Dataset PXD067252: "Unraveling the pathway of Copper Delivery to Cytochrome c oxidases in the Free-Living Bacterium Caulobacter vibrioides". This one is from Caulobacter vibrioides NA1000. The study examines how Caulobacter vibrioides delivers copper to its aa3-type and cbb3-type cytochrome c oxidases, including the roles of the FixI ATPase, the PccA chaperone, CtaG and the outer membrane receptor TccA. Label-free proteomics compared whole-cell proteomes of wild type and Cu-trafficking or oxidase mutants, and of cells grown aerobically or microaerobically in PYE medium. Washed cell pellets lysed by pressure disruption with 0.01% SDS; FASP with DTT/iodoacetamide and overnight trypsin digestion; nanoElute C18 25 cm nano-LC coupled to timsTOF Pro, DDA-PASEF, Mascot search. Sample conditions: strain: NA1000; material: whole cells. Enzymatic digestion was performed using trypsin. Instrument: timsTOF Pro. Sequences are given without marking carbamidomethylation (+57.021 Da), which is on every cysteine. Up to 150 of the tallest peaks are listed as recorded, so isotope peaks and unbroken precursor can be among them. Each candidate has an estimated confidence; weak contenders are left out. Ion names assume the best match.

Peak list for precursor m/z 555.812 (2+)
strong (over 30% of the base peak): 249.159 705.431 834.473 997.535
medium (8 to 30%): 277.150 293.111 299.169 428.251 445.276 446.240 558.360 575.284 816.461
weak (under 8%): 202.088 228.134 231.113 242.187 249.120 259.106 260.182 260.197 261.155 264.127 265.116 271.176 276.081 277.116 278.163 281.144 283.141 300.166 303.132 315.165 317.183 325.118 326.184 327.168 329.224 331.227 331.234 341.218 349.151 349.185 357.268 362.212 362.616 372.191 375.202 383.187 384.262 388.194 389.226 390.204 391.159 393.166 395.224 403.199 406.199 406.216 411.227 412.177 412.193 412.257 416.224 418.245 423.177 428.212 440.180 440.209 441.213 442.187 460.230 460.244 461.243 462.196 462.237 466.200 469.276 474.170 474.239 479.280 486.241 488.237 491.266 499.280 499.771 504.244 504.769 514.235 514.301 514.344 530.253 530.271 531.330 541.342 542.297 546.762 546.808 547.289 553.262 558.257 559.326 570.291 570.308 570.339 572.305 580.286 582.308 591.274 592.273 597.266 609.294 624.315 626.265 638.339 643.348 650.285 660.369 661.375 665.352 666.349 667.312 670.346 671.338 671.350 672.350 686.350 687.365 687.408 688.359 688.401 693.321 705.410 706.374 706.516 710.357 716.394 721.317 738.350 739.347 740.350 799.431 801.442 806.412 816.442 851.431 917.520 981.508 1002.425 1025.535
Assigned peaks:
260.197: y2+
331.234: y3+
445.276: y4+
558.360: y5+
705.431: y6+
834.473: y7+
997.535: y8+
406.199: b3+
553.262: b4+
851.431: b7+
242.187: y2-H2O+
428.251: y4-NH3+
688.401: y6-NH3+
816.461: y7-H2O+
249.159: a2+
546.808: precursor-H2O++
228.134: int. LN
259.106: int. EF-H2O
265.116: int. YE-CO
277.116: int. EF
293.111: int. YE
299.169: int. LNA
372.191: int. EFL-H2O
375.202: int. FLN
390.204: int. EFL
412.257: int. LNAL
440.180: int. YEF
446.240: int. FLNA
504.244: int. EFLN
Best hit: LYEFLNALK - 99%
Chemical formula: C54H83N11O14 | Monoisotopic mass: 1109.6121 Da | Share of listed intensity explained: 63% | Backbone bonds with an ion: 7 of 8 | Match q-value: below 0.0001 | Organism: Caulobacter vibrioides | Precursor neutral mass: 1109.609 Da